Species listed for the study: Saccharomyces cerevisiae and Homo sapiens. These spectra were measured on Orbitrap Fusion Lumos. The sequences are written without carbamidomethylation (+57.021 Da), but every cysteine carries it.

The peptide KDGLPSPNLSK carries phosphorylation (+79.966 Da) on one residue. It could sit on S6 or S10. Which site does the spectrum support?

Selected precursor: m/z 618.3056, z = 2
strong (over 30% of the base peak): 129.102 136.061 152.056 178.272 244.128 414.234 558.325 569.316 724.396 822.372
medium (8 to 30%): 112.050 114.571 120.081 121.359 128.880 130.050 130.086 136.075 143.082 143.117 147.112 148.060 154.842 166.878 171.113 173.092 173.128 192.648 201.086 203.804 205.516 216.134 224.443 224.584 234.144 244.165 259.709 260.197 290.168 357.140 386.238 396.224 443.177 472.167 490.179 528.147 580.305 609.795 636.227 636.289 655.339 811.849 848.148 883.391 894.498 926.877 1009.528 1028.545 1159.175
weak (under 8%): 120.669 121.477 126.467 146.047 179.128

y2 at 234.144 and y5 at 558.325 can be matched with the modification on S6, but not with it on S10. The modified residue is S6: KDGLPS(+79.97)PNLSK.

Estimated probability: 99%
Fragment matches: 129.102 [y1-H2O], 130.086 [y1-NH3], 143.117 [int(GL-CO)], 147.112 [y1], 171.113 [int(GL)], 216.134 [a2], 234.144 [y2], 244.128 [b2], 386.238 [a4], 396.224 [b4-H2O], 414.234 [b4], 558.325 [y5], 569.316 [precursor-H3PO4++], 580.305 [b6-H3PO4], 609.795 [precursor-NH3++], 724.396 [y7-H3PO4], 822.372 [y7], 894.498 [y9-H3PO4], 1009.528 [y10-H3PO4]